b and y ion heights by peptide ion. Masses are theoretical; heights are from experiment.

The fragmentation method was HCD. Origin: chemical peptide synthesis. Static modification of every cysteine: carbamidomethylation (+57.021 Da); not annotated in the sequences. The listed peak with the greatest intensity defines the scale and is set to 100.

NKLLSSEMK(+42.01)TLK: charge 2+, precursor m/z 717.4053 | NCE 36
147.113 | 26 y1
243.145 | 67 b2
260.197 | 10 y2
356.229 | 86 b3
361.245 | 20 y3
469.313 | 15 b4
531.350 | 32 y4
660.384 | 4 y11++
662.391 | 23 y5
791.433 | 18 y6
878.465 | 31 y7
903.460 | 10 b8
965.497 | 83 y8
1078.581 | 100 y9
1191.665 | 63 y10

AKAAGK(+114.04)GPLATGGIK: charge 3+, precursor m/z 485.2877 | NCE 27
147.113 | 10 y1
200.139 | 33 b2
238.147 | 1 y5++
260.197 | 2 y2
271.176 | 10 b3
317.218 | 3 y3
321.190 | 9 b6++
342.214 | 13 b4
349.701 | 9 b7++
374.240 | 16 y4
378.734 | 50 y8++
398.227 | 7 b8++
399.235 | 5 b5
407.245 | 12 y9++
454.769 | 15 b9++
475.287 | 45 y5
490.288 | 6 b10++
528.314 | 21 y10++
540.812 | 3 b11++
546.325 | 100 y6
556.825 | 28 y11++
569.322 | 1 b12++
592.343 | 18 y12++
597.833 | 3 b13++
627.862 | 57 y13++
641.373 | 19 b6
659.409 | 39 y7
691.909 | 6 y14++
698.394 | 28 b7
756.461 | 52 y8
813.483 | 71 y9
908.531 | 2 b9
1055.621 | 1 y10
1112.642 | 2 y11

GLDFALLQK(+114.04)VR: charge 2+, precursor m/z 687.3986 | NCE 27
171.113 | 8 b2
175.119 | 20 y1
274.187 | 16 y2
286.140 | 33 b3
433.208 | 8 b4
435.780 | 4 y6++
471.298 | 5 y7++
504.245 | 36 b5
516.325 | 31 y3
544.832 | 16 y8++
602.346 | 14 y9++
617.329 | 34 b6
644.384 | 83 y4
658.888 | 3 y10++
730.413 | 16 b7
757.468 | 100 y5
858.472 | 5 b8
870.552 | 84 y6
941.589 | 58 y7
1088.657 | 14 y8
1100.610 | 6 b9
1199.678 | 9 b10
1203.684 | 11 y9

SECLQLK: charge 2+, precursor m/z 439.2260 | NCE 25
147.113 | 9 y1
217.082 | 31 b2
260.197 | 11 y2
331.189 | 10 y5++
377.113 | 7 b3
388.255 | 10 y3
395.710 | 2 y6++
490.197 | 2 b4
501.340 | 19 y4
661.370 | 100 y5
790.413 | 6 y6

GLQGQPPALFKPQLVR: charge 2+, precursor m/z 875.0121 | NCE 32
171.113 | 9 b2
175.119 | 8 y1
274.187 | 1 y2
299.171 | 17 b3
356.193 | 13 b4
484.251 | 7 b5
536.337 | 1 y9++
581.304 | 3 b6
584.864 | 14 y10++
612.383 | 21 y5
633.390 | 100 y11++
725.930 | 2 y13++
740.478 | 9 y6
749.394 | 1 b8
789.959 | 2 y14++
887.546 | 10 y7
1000.630 | 6 y8
1071.667 | 4 y9
1168.720 | 19 y10
1265.773 | 83 y11
1393.831 | 1 y12
1450.853 | 5 y13